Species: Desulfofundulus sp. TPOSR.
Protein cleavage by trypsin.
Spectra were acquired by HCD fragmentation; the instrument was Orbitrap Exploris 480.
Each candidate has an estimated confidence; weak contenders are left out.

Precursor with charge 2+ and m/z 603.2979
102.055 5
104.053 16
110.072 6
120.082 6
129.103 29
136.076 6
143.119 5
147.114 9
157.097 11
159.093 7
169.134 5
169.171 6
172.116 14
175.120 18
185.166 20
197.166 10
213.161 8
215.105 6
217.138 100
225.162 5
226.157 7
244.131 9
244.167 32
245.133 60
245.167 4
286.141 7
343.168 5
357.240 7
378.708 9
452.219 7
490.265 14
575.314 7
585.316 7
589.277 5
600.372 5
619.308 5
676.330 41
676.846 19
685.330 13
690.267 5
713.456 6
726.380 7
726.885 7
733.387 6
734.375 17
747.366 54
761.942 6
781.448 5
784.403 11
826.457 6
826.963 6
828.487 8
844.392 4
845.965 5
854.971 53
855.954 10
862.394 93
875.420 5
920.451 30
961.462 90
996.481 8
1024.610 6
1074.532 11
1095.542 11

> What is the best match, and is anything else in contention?
MLVDAGESLDR
Confidence: near certain

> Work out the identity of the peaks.
ion	m/z
y1+ +R	175.120
y4+ +SLD	490.265
y5+ +E	619.308
y6+ +G	676.330
y7+ +A	747.366
y8+ +D	862.394
y9+ +V	961.462
b2+ +ML	245.133
a2+	217.138
LV-CO internal	185.166
LV internal	213.161
VD internal	215.105
VDA internal	286.141
immonium E	102.055
immonium M	104.053